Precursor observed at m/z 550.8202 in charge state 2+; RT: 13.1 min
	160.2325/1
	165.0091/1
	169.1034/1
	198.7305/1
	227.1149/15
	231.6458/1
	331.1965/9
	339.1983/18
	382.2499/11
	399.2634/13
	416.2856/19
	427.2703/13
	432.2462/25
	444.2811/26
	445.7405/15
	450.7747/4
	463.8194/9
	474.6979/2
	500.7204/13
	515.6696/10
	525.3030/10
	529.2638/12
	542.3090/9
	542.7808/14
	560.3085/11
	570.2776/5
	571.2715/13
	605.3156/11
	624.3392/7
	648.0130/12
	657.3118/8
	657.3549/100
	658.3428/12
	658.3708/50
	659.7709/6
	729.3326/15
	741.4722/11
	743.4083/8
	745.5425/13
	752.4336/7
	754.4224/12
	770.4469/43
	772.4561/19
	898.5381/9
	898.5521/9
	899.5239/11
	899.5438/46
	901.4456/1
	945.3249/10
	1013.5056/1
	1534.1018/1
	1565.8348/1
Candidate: TTKIPQIGDK, 99%
Elemental formula: C48H85N13O16
Mass error: +1.9 ppm
Cleavages seen: 5 of 9
From protein: DNA-directed RNA polymerase II subunit RPB2 (RPB2, P08518)
Organism: Saccharomyces cerevisiae
Neutral mass: 1099.626 Da
Identified fragments: {"y6": 657.35, "y7": 770.45, "b4": 444.28, "y4": 432.25, "a4": 416.29, "y5": 560.31, "b3": 331.20, "p-NH3++": 542.31, "y8": 898.54, "y7-H2O": 752.43}

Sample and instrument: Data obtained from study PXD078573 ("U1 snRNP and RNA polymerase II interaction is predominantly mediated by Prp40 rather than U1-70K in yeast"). Organism(s): Saccharomyces cerevisiae. The study asks how yeast U1 snRNP binds RNA polymerase II, testing U1-70K mutants and Prp40. For mass spectrometry, purified yeast pol II was mixed with the Prp40 FF4-6 fragment and crosslinked. Crosslinked peptides were enriched by size-exclusion chromatography and fractions were analysed to map interaction sites. Recorded for this sample: material: purified pol II–Prp40 FF4-6 complex; extract: size-exclusion enriched crosslinked peptides. Digestion protease: trypsin. Acquisition was done on timsTOF SCP.